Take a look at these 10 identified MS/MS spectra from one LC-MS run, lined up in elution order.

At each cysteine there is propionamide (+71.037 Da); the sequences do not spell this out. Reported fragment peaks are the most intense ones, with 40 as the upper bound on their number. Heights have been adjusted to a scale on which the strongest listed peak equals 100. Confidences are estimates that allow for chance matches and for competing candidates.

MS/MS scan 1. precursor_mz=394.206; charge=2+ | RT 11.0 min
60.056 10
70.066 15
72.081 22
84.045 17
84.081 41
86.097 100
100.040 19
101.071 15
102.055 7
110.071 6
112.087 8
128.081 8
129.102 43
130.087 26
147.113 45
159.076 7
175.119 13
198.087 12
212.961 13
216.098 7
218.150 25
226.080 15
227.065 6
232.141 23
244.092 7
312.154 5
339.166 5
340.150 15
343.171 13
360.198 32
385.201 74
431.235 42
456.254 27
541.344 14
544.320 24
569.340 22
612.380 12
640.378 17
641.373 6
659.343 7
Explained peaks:
y1 +R: 175.12
y2 +G: 232.14
y3 +Q: 360.20
y4 +A: 431.24
y5 +L: 544.32
y6 +D: 659.34
b2 +QD: 244.09
y3-NH3: 343.17
b2-H2O: 226.08
b2-NH3: 227.07
b3-H2O: 339.17
b3-NH3: 340.15
a1: 101.07
a2: 216.10
prec-H2O(2+): 385.20
imm(Q-NH3): 84.05
imm(L/I): 86.10
imm(R-NH3): 112.09
Call: QDLAQGR
How sure: 99%

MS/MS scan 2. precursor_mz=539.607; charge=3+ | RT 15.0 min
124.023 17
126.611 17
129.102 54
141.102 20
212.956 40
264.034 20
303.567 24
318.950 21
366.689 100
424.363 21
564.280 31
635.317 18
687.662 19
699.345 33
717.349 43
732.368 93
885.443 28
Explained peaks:
y6: 564.28
y7 +A: 635.32
y8 +P: 732.37
y8(2+): 366.69
b7: 717.35
b9 +PA: 885.44
y1-H2O: 129.10
b7-H2O: 699.35
Call: KTAQSNSPAPASAMAGK
How sure: 90%

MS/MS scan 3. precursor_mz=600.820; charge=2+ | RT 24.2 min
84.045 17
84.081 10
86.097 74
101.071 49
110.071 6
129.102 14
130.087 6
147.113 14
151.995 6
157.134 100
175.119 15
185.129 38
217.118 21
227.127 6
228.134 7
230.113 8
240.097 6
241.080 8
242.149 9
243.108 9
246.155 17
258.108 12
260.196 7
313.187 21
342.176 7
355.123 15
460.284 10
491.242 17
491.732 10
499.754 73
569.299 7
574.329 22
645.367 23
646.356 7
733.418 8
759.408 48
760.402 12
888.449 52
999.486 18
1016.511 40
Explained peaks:
y1 +R: 175.12
y6: 759.41
y7 +E: 888.45
y8 +Q: 1016.51
b2 +LA: 185.13
b3 +Q: 313.19
y8-NH3: 999.49
y8-H2O(2+): 499.75
a2: 157.13
QE-CO internal: 230.11
QE-H2O internal: 240.10
QE internal: 258.11
imm(E-H2O): 84.05
imm(L/I): 86.10
imm(Q): 101.07
Call: LAQEREADLR
How sure: 85%

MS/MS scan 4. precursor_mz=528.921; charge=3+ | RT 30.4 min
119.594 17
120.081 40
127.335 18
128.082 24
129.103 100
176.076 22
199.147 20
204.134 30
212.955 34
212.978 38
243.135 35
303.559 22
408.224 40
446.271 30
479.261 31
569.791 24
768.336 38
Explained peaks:
y2 +GK: 204.13
y4 +GF: 408.22
y5 +A: 479.26
y7 +DC: 768.34
b4: 446.27
y1-H2O: 129.10
imm(F): 120.08
Call: KVFANQEDCAGFGK
How sure: 90%

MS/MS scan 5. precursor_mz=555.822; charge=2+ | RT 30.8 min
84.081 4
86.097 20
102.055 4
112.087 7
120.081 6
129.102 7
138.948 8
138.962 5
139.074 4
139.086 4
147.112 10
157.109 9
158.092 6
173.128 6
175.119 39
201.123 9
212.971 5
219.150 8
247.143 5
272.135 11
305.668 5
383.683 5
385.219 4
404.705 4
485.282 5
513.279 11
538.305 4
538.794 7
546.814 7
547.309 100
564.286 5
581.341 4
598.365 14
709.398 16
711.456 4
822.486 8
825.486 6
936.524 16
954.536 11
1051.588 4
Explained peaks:
y1 +R: 175.12
y5: 598.37
y6 +I: 711.46
y7 +N: 825.49
y8 +E: 954.54
b4: 513.28
b5(2+) +P: 305.67
b6 +V: 709.40
b7 +I: 822.49
b8 +N: 936.52
y1-H2O: 157.11
y1-NH3: 158.09
y2-NH3: 272.14
y3-NH3: 385.22
y5-NH3: 581.34
a4: 485.28
prec-H2O(2+): 546.81
prec-NH3(2+): 547.31
imm(L/I): 86.10
imm(E): 102.06
imm(R-NH3): 112.09
Call: RENIPVINR
How sure: 99%

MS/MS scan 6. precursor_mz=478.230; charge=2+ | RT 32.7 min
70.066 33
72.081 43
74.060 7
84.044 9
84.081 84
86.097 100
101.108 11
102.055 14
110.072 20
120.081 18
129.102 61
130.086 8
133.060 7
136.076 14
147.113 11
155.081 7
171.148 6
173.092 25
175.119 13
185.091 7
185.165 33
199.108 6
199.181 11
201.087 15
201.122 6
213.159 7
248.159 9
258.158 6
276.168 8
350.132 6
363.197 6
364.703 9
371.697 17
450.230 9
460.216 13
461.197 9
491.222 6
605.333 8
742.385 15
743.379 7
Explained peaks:
y1 +R: 175.12
y2 +T: 276.17
y3 +S: 363.20
y4 +S: 450.23
y2-H2O: 258.16
a1: 101.11
imm(T): 74.06
imm(E-H2O): 84.04
imm(K-NH3): 84.08
imm(E): 102.06
Call: KETM(ox)SSTR
How sure: 90%

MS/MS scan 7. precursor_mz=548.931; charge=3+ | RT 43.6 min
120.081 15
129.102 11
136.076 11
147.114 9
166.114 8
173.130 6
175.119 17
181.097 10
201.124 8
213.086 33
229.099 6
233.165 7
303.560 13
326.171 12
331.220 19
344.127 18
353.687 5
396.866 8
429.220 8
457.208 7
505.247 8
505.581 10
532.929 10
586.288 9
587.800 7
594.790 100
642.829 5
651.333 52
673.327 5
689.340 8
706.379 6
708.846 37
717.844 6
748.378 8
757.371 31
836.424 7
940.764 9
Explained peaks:
y1 +R: 175.12
y2 +R: 331.22
y2(2+): 166.11
y5(2+) +PYD: 353.69
y11(2+): 594.79
y12(2+) +L: 651.33
y13(2+) +D: 708.85
y14(2+) +P: 757.37
y14(3+): 505.25
b2 +MP: 229.10
b3 +D: 344.13
b4 +L: 457.21
y3-NH3: 429.22
y5-NH3: 689.34
PD internal: 213.09
PDL internal: 326.17
imm(Y): 136.08
y14(3+) isotope: 505.58
Call: MPDLPGAAGEPYDRR
How sure: 99%

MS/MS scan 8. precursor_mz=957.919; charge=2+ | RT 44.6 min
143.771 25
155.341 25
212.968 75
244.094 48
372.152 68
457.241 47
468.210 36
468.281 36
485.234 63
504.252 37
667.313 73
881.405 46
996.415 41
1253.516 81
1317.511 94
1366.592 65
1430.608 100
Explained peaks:
y5: 504.25
y6 +Y: 667.31
y8 +DV: 881.41
y11 +CM(ox)D: 1317.51
y12 +I: 1430.61
b3 +AGD: 244.09
b4 +Q: 372.15
b5 +I: 485.23
y11-CH4SO: 1253.52
b5-NH3: 468.21
a5: 457.24
Call: AGDQIICM(ox)DDVYGGTNR
How sure: 90%

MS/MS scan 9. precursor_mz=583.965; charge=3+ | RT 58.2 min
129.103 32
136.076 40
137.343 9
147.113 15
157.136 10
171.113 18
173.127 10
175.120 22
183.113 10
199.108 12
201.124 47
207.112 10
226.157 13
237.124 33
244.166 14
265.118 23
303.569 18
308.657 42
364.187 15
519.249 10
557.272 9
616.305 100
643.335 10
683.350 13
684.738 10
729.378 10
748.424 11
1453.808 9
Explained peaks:
y1 +R: 175.12
y5: 519.25
y6 +P: 616.31
y6(2+): 308.66
y7 +L: 729.38
y13(2+): 643.34
b2 +TY: 265.12
b3 +V: 364.19
a2: 237.12
TP-CO internal: 171.11
VT-CO internal: 173.13
VT-H2O internal: 183.11
TP internal: 199.11
VT internal: 201.12
PPGTGF internal: 557.27
imm(Y): 136.08
Call: TYVTPPGTGFLPGDTAR
How sure: 90%

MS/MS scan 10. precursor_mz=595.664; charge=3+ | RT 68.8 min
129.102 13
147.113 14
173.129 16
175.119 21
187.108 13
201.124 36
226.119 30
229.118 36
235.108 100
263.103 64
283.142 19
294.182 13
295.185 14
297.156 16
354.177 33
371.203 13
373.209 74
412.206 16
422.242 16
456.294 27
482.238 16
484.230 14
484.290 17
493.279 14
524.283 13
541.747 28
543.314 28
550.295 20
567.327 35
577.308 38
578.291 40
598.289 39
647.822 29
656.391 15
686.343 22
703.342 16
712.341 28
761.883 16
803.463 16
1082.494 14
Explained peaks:
y1 +K: 147.11
y3 +PE: 373.21
y5 +AV: 543.31
y6 +L: 656.39
y7 +F: 803.46
b2 +VS: 187.11
y1-H2O: 129.10
Call: VSVQLEASPAFLAVPEK
How sure: 90%

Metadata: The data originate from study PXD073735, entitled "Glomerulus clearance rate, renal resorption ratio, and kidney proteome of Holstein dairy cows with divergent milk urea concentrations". The biological source of the sample is Bos taurus. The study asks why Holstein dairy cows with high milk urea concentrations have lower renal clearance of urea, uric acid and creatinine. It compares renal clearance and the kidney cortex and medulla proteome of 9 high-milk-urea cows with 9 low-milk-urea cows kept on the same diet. Experimental condition: strain: German Holstein; material: kidney cortex and medulla; medium: total mixed ration, 15% crude protein. Proteins were subjected to digestion with trypsin. The data come from Q Exactive HF.